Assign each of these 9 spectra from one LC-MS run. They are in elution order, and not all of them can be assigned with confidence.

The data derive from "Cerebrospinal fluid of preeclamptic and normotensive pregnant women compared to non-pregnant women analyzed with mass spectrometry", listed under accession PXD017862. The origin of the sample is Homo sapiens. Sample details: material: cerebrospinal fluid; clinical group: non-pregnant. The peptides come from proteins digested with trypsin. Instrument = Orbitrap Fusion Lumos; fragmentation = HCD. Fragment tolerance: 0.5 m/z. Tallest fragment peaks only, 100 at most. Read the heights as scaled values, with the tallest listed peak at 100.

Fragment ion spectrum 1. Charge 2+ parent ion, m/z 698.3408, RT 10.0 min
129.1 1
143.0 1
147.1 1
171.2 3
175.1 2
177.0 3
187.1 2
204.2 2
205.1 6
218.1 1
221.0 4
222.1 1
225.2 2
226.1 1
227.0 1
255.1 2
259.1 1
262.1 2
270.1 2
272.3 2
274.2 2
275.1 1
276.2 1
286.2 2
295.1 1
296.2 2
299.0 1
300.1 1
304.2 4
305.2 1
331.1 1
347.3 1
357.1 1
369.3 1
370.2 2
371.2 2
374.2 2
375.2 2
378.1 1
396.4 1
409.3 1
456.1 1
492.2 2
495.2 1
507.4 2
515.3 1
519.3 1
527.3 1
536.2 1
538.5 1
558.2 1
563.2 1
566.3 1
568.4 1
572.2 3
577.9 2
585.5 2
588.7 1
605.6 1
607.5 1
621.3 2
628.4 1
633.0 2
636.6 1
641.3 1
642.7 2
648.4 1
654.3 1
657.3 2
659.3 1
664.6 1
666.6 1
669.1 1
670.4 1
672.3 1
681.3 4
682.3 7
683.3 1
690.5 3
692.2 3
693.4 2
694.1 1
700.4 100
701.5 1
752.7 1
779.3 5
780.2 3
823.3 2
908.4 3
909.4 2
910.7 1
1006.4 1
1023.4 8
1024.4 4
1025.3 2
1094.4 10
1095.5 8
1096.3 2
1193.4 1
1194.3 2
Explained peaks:
- 700.4: b7
- 1023.4: b9
- 682.3: b7-H2O
- 1024.4: b9 13C
- 572.2: b6
- 255.1: y2-NH3
- 175.1: y1
- 225.2: b2-NH3
- 701.5: b7 13C
Best candidate: QLAN[Deamidated]SGKYC[Carbamidomethyl]TPR
ID confidence: 25%
Next best: something else (75%)

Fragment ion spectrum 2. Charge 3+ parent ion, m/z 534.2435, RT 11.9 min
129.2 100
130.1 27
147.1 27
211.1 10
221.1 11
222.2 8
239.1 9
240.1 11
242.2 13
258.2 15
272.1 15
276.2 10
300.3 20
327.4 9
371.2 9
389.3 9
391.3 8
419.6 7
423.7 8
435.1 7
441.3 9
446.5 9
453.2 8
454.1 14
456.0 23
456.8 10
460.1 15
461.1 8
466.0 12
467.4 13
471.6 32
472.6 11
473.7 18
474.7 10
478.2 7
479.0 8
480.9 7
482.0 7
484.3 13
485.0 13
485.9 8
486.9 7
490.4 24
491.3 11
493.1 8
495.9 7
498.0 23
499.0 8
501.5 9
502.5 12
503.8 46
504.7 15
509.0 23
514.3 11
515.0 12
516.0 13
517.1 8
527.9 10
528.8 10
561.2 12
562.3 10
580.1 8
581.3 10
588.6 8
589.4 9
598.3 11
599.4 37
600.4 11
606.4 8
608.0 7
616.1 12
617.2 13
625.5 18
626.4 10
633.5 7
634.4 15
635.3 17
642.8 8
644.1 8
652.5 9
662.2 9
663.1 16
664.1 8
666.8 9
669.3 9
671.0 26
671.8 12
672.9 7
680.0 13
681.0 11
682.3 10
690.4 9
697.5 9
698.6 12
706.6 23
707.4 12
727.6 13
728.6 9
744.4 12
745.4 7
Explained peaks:
- 129.2: y1-H2O
- 599.4: b10^2
- 147.1: y1
- 744.4: y6
- 276.2: y2
- 501.5: y8^2
Best candidate: EQ[Deamidated]PEDQESPRQEK
ID confidence: 35%
Next best: EQPEDQESPRQEK via the M+1 peak (25%); EQPEDQESPRQ[Deamidated]EK (20%); EQPEDQ[Deamidated]ESPRQEK (5%); something else (15%)

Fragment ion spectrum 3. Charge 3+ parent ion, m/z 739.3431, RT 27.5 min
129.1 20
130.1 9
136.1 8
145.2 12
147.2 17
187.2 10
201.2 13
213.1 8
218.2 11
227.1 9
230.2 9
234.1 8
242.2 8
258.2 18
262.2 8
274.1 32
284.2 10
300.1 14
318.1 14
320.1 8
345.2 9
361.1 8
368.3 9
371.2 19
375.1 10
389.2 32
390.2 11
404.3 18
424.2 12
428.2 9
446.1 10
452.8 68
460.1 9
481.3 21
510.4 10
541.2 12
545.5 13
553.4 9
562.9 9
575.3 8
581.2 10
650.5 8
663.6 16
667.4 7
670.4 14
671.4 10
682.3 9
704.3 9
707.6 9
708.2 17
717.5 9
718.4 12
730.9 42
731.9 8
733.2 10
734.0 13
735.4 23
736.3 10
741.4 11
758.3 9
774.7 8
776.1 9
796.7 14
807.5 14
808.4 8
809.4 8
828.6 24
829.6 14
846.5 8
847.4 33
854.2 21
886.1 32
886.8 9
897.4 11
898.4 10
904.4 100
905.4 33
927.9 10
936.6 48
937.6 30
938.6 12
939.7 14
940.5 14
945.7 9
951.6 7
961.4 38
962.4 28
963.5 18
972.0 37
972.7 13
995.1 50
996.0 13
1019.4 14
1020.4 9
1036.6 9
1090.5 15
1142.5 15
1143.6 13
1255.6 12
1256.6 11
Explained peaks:
- 936.6: y17^2
- 961.4: y8
- 972.0: y18^2
- 847.4: y7-NH3
- 274.1: b3
- 886.1: y16^2
- 962.4: y8 13C
- 828.6: y15^2
- 735.4: y6
- 129.1: y1-H2O
- 147.2: y1
- 1142.5: b12
- 1143.6: b12 13C
- 145.2: b2
- 1255.6: b13
- 1256.6: b13 13C
- 741.4: b15^2
- 736.3: y6 13C
- 446.1: b5
- 1036.6: y19^2
- 428.2: b5-H2O
- 234.1: y2
Best candidate: SGEATDGARPQ[Deamidated]ALPEPM[Oxidation]QESK
ID confidence: 90%
Next best: n/a

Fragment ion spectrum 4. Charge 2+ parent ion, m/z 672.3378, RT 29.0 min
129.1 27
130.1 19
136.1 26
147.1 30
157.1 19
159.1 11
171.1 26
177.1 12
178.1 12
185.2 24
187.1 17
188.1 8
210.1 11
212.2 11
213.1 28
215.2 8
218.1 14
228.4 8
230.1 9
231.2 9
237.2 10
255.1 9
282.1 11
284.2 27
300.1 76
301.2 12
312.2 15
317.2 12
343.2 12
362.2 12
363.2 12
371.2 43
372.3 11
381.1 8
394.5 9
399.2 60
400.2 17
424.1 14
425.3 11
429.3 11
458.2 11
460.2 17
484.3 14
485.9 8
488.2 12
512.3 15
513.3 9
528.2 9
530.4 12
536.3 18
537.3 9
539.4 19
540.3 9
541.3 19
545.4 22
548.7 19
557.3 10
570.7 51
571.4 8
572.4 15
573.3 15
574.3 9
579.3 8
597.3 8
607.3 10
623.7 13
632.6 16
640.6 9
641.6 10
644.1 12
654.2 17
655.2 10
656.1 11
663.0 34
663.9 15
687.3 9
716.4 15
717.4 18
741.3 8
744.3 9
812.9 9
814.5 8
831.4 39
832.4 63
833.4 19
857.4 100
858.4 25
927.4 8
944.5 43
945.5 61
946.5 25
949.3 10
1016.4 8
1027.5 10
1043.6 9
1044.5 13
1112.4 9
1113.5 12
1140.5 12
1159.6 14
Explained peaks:
- 944.5: y10
- 831.4: b8
- 663.0: p-H2O^2
- 147.1: y2
- 129.1: y2-H2O
- 136.1: Y immonium
- 545.4: b5-H2O
- 717.4: b7
- 400.2: y5 or b4
- 187.1: b2
- 644.1: y13^2
- 343.2: y4 or b3
- 159.1: a2
- 927.4: b9-NH3 or y10-NH3
Best candidate: GERGYPGNIGPVGA
ID confidence: 99%
Next best: n/a

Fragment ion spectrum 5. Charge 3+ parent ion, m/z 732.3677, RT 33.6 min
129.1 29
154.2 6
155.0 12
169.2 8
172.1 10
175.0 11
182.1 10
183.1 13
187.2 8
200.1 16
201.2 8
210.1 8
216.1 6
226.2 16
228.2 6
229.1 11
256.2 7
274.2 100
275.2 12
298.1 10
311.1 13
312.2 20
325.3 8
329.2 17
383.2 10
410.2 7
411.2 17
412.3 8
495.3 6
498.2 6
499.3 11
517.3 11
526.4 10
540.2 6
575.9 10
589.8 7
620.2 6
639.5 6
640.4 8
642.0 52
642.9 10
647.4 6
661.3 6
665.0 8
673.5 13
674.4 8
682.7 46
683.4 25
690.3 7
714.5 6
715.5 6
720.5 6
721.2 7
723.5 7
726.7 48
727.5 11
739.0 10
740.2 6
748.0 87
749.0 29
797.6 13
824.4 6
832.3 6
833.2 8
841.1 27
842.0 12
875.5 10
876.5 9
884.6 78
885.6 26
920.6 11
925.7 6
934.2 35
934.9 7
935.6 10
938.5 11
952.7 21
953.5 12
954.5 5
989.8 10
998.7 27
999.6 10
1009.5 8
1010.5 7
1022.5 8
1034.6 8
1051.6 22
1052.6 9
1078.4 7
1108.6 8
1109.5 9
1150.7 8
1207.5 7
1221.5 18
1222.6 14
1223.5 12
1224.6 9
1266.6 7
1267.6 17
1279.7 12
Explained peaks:
- 748.0: b13^2
- 884.6: y16^2
- 726.7: p-H2O^3
- 934.2: y17^2
- 998.7: y18^2
- 841.1: y15^2
- 683.4: y7-H2O
- 312.2: b3-NH3
- 411.2: b4-NH3
- 329.2: b3
- 200.1: b2
- 183.1: b2-NH3
- 311.1: b3-H2O
- 1279.7: y11
- 517.3: y5
- 175.0: y1
- 499.3: y5-H2O or b13^3
- 172.1: a2
- 182.1: b2-H2O
- 739.0: b13-H2O^2
- 640.4: y11^2
- 410.2: b4-H2O
- 589.8: b11^2
- 540.2: b10^2
- 498.2: b5-NH3
Best candidate: KAEVSDTGQYVC[Carbamidomethyl]RAIN[Deamidated]VAGR
ID confidence: 80%
Next best: something else (20%)

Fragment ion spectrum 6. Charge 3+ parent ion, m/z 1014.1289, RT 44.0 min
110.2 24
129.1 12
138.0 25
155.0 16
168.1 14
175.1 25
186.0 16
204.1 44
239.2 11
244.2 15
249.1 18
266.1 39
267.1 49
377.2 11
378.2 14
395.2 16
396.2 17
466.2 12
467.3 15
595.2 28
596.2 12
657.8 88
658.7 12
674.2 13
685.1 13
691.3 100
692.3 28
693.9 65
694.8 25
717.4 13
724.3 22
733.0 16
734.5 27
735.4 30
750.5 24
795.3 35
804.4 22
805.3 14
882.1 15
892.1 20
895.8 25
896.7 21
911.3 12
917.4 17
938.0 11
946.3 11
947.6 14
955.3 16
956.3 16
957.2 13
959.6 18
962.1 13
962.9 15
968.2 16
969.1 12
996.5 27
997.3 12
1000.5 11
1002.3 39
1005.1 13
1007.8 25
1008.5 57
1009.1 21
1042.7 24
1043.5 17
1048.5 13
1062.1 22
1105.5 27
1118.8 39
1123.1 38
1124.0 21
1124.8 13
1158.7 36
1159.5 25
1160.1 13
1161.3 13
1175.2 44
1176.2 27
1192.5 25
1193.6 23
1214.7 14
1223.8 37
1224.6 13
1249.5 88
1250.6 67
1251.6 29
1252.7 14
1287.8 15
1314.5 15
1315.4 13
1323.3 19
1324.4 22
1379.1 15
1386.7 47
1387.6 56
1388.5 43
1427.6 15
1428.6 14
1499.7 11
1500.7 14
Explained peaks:
- 691.3: y6
- 1249.5: y12
- 657.8: b12^2
- 1250.6: y12 13C
- 693.9: y13^2
- 1387.6: y26^2
- 267.1: b2
- 1386.7: y13
- 1175.2: b22^2
- 1118.8: b21^2
- 1123.1: y21^2
- 1223.8: b23^2
- 1158.7: y22^2
- 795.3: b7
- 595.2: b5
- 692.3: y6 13C
- 1105.5: y10
- 996.5: b19^2
- 175.1: y1
- 1192.5: y11
- 750.5: y14^2
- 1193.6: y11 13C
- 1062.1: b20^2
- 724.3: b6
- 804.4: y7
- 892.1: y17^2
- 249.1: b2-H2O
- 396.2: b3
- 917.4: y8
- 956.3: y18^2
- 968.2: b18^2 or y27^3
- 955.3: b8
- 1314.5: b12
- 1427.6: b13
- 467.3: b4
- 805.3: y7 13C
- 1428.6: b13 13C
- 674.2: y6-NH3
- 1048.5: y9
- 1315.4: b12 13C
- 596.2: b5 13C
- 239.2: a2
- 1499.7: y14
- 377.2: y3
Best candidate: HQ[Deamidated]EAQEAC[Carbamidomethyl]SSQGLILHGSGMLLPC[Carbamidomethyl]GSDR via the M+1 peak
ID confidence: 90%
Next best: n/a

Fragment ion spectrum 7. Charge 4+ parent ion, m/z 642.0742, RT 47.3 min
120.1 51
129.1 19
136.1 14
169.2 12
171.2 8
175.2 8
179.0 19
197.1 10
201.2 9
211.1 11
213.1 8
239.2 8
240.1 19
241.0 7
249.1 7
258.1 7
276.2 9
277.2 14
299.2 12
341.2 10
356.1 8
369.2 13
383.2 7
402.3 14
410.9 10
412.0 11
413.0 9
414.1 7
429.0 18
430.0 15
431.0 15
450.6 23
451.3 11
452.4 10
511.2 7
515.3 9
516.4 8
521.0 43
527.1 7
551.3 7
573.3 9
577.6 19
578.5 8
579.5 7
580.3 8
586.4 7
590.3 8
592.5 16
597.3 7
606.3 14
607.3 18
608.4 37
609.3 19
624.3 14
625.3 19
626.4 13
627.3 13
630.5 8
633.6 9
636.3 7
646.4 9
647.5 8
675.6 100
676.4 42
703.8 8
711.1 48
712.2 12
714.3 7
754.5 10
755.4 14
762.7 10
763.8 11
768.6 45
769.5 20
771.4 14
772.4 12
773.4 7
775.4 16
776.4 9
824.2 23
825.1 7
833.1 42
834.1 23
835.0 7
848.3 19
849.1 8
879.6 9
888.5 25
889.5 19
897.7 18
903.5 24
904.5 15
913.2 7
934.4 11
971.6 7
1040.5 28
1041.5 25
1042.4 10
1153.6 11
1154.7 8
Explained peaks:
- 675.6: y12^2
- 120.1: F immonium
- 711.1: y13^2
- 768.6: y14^2
- 521.0: y9^2
- 833.1: y15^2
- 608.4: b6-NH3 or b11^2
- 1040.5: y9
- 903.5: y8
- 625.3: b6
- 240.1: b2-NH3
- 129.1: b2^2
- 607.3: b6-H2O
- 897.7: y16^2
- 775.4: y7
- 904.5: y8 13C
- 402.3: y4
- 1153.6: y10
- 451.3: b8^2 or b4-H2O
- 573.3: b10^2
- 515.3: y5
- 646.4: y6
- 776.4: y7 13C
- 175.2: y1
- 1154.7: y10 13C
- 239.2: b2-H2O
- 597.3: a6
- 258.1: y5^2
Best candidate: QKPDGVFQ[Deamidated]EDAPVIHQEMIGGLR
ID confidence: 40%
Next best: QKPDGVFQEDAPVIHQ[Deamidated]EMIGGLR (25%); Q[Deamidated]KPDGVFQEDAPVIHQEMIGGLR (20%)
Localization is not certain.

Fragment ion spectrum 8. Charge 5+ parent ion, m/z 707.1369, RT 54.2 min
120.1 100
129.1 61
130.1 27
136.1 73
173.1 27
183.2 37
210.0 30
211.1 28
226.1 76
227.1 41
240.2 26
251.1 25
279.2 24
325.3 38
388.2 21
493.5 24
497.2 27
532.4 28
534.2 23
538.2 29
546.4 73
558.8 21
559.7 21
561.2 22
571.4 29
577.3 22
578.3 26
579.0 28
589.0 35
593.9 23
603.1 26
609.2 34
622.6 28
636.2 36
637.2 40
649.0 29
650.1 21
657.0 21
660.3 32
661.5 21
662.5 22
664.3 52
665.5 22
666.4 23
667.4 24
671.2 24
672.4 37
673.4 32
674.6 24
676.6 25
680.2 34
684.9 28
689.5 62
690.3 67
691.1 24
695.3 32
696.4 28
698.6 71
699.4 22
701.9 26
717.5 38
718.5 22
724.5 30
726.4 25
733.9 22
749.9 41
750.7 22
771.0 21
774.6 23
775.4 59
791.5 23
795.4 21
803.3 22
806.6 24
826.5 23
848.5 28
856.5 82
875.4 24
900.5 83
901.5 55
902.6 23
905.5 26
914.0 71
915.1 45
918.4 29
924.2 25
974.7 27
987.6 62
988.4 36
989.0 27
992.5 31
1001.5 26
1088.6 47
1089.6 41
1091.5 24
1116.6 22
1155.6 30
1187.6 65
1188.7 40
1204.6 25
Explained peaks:
- 120.1: F immonium
- 856.5: y14^2
- 136.1: Y immonium
- 546.4: b10^2
- 914.0: y15^2
- 987.6: y16^2
- 129.1: y1-H2O
- 717.5: y12^2
- 992.5: b9 or b18^2
- 1155.6: y10
- 848.5: y7
- 603.1: b11^2
- 1204.6: b11
- 493.5: y8^2
- 1091.5: b10
- 388.2: y3
Best candidate: YASERN[Deamidated]GVNVISGPIFDYDYDGLHDTEDKIK
ID confidence: 80%
Next best: YASERNGVN[Deamidated]VISGPIFDYDYDGLHDTEDKIK (15%)
Localization is not certain.

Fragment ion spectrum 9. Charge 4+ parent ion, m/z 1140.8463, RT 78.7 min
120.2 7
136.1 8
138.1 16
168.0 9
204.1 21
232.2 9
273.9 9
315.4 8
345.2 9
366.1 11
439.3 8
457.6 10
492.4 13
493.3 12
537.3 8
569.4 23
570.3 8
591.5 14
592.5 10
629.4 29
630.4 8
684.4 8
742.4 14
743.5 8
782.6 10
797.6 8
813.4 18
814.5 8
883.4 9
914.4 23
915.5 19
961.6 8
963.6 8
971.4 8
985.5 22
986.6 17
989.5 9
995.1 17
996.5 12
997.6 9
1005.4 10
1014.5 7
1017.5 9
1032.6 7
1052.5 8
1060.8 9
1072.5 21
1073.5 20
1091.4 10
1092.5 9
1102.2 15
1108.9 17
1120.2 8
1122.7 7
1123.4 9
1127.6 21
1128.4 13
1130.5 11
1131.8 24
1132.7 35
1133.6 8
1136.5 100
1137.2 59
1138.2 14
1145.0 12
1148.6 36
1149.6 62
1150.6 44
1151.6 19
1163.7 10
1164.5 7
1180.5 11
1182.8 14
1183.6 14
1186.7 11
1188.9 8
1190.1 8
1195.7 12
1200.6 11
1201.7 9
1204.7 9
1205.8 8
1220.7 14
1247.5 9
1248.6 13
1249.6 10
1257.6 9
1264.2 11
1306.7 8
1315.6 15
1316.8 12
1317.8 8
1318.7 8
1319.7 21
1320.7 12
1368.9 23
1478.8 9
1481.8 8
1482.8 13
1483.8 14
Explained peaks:
- 629.4: y5
- 914.4: y8
- 1368.9: y24^2
- 985.5: y9
- 1072.5: y10
- 813.4: y7
- 986.6: y9 13C
- 1102.2: y29^3
- 1315.6: y12
- 742.4: y6
- 1482.8: b26-H2O^2 or b13
- 492.4: y4
- 1316.8: y12 13C
- 1200.6: y11
- 345.2: y3
- 1201.7: y11 13C
- 232.2: y2
- 1478.8: y13
- 814.5: y7 13C
- 743.5: y6 13C
- 315.4: y5^2
- 537.3: y10^2
- 136.1: Y immonium
- 630.4: y5 13C
- 120.2: F immonium
- 1014.5: b9
Best candidate: EPTESTQQLNKPEVLEVTLNRPFLFAVYDQSATALHFLGR via the M+1 peak
ID confidence: 75%
Next best: EPTESTQQLNKPEVLEVTLN[Deamidated]RPFLFAVYDQSATALHFLGR (10%); something else (15%)